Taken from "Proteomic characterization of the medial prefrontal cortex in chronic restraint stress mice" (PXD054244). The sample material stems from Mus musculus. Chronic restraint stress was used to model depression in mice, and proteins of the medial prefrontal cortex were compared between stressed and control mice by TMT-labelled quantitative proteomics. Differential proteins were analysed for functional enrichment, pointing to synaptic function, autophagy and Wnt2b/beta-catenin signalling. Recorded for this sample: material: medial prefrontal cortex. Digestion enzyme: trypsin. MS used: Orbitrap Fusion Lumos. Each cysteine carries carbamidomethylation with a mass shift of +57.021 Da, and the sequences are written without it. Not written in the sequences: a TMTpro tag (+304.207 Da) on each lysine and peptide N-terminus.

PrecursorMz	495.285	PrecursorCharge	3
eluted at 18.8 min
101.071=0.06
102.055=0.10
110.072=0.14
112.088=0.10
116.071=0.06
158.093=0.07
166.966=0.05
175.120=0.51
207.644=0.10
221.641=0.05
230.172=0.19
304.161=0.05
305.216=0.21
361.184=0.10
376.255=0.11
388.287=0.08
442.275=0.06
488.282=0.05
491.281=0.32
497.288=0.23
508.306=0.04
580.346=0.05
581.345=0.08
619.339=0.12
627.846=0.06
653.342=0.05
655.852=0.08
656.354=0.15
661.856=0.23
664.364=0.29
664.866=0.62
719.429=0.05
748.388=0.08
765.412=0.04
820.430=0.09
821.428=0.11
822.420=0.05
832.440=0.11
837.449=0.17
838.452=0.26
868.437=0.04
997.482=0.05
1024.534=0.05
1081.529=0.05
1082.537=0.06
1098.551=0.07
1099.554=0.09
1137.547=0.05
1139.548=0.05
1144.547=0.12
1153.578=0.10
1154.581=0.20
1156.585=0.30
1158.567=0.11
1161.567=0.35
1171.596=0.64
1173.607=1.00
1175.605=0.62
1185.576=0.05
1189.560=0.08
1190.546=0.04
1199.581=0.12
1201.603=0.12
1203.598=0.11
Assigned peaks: y1 +R = 175.120, y2 +E = 304.161, y5 2+ +QEK = 497.288, b1 +A = 376.255, b2 +D = 491.281, b3 +Q = 619.339, b4 +E = 748.388, y1-NH3 = 158.093, y5-H2O 2+ = 488.282, imm. Q = 101.071, imm. E = 102.055, imm. R-NH3 = 112.088, whole tag = 305.216
Top candidate: ADQEKER
Match probability: 0.99
Alternatives: none
Modifications: only the fixed ones
Intensity explained: 20%
Bonds covered: 6 of 6
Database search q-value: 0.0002
Observed mass: 1482.833 Da